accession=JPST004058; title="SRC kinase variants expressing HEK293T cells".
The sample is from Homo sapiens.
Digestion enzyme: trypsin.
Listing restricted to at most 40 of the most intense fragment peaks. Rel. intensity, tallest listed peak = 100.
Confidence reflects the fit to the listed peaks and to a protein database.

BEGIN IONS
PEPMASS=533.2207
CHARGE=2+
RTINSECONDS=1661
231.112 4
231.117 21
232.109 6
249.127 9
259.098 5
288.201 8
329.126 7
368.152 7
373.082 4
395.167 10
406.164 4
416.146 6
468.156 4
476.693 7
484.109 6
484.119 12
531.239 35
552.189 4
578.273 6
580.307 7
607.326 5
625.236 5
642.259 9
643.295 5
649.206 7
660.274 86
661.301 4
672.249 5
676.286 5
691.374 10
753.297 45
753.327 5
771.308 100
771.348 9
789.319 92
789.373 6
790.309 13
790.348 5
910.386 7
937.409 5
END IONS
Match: EFEEY(+79.97)IR [0.99]
Calculated mass: 1064.4216 Da | Precursor mass error: +4.9 ppm | Protein match: Transcription elongation regulator 1 (TCERG1, O14776) | Location: 1003-1009 | Organism: Homo sapiens | Observed mass: 1064.427 Da | Order not shown by the fragments: E1-F2, I6-R7
Ion assignments: a2 at 249.127, y2 at 288.201, internal EY(+79.97) at 373.082, y5^2 at 395.167, b3 at 406.164, y3 at 531.239, y4-H2O at 642.259, y4 at 660.274, y5-H2O at 771.308, y5 at 789.319